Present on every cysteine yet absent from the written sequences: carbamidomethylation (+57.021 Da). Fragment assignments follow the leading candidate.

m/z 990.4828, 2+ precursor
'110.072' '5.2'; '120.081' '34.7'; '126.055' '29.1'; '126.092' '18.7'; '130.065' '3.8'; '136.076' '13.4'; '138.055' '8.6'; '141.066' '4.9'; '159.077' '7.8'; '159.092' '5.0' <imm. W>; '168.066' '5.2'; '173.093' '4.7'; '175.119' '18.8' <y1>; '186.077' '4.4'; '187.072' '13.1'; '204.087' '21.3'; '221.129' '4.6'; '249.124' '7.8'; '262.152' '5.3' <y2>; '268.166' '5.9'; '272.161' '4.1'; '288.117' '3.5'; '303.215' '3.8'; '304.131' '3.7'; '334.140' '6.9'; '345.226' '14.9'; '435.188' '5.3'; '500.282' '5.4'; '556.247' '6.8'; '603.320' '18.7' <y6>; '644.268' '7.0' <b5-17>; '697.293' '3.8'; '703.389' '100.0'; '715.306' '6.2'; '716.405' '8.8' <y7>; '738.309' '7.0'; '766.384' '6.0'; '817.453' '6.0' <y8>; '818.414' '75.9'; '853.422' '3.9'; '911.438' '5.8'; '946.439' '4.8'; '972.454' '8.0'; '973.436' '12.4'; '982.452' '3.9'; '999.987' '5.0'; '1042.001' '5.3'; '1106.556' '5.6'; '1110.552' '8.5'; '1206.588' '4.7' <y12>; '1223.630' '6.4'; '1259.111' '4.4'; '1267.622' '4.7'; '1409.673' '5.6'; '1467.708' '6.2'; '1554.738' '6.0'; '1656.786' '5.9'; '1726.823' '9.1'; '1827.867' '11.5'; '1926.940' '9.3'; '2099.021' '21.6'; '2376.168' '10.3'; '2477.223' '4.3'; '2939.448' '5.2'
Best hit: KW[Oxidation]TNDLGSNMTIGAVNSR
ID confidence: medium, 80%
Observed mass: 1978.951 Da

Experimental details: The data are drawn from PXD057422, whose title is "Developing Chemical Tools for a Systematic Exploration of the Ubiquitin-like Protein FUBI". Sample source (organism): Homo sapiens. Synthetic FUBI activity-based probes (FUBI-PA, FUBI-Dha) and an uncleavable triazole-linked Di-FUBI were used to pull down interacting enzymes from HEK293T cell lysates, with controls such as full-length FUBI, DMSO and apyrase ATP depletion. Sample conditions: strain: HEK293T; material: cell lysate pulldown; extract: neutravidin affinity pulldown. The proteins had been digested by trypsin. Data were collected on Orbitrap Exploris 480. Note that fragments of known charge are reported as if singly charged.